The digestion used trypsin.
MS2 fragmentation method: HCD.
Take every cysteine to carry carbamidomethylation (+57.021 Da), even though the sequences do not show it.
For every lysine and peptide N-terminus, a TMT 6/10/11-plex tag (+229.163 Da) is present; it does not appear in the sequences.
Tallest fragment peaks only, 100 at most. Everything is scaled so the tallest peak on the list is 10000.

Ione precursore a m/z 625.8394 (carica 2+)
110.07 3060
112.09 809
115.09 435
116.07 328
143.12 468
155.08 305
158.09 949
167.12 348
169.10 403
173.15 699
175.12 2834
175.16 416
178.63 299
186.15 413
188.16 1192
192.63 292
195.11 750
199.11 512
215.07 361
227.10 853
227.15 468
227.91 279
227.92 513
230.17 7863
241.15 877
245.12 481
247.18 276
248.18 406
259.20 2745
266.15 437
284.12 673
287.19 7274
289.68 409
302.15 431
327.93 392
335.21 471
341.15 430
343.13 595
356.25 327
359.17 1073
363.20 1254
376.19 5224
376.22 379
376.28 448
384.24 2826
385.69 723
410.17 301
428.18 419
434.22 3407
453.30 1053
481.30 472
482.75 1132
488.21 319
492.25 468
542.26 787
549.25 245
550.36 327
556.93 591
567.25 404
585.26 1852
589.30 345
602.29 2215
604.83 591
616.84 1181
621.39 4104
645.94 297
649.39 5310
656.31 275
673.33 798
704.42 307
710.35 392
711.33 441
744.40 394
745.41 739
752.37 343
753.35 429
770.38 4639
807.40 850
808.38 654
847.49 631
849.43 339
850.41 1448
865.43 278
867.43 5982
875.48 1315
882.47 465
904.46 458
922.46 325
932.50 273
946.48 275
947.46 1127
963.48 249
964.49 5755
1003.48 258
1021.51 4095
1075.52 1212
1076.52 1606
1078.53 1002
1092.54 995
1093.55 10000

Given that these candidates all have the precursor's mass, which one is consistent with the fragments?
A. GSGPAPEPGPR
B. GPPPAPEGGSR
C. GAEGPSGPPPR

B - GPPPAPEGGSR.

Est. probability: 99%
Fragment ions: y(1) (175.12); y(4) (376.19); y(6) (602.29); y(7) (673.33); y(8) (770.38); y(8)++ (385.69); y(9) (867.43); y(9)++ (434.22); y(10) (964.49); y(10)++ (482.75); b(1) (287.19); b(2) (384.24); b(3) (481.30); b(5) (649.39); b(7) (875.48); b(8) (932.50); y(1)-NH3 (158.09); y(2)-NH3 (245.12); y(3)-NH3 (302.15); y(4)-NH3 (359.17); y(5)-NH3 (488.21); y(6)-NH3 (585.26); y(8)-H2O (752.37); y(8)-NH3 (753.35); y(9)-H2O (849.43); y(9)-NH3 (850.41); y(10)-H2O (946.48); y(10)-NH3 (947.46); a(1) (259.20); a(2) (356.25); a(3) (453.30); a(5) (621.39); a(7) (847.49); precursor-H2O++ (616.84); internal PP-CO (167.12); internal PA (169.10); internal PP (195.11); internal PE-CO (199.11); internal PE (227.10); internal PPA (266.15); internal PEG (284.12); internal PEGG (341.15); internal PPPA (363.20); internal PEGGS (428.18); internal PPAPE (492.25); internal PPPAPE (589.30); immonium R-NH3 (112.09); whole tag (230.17)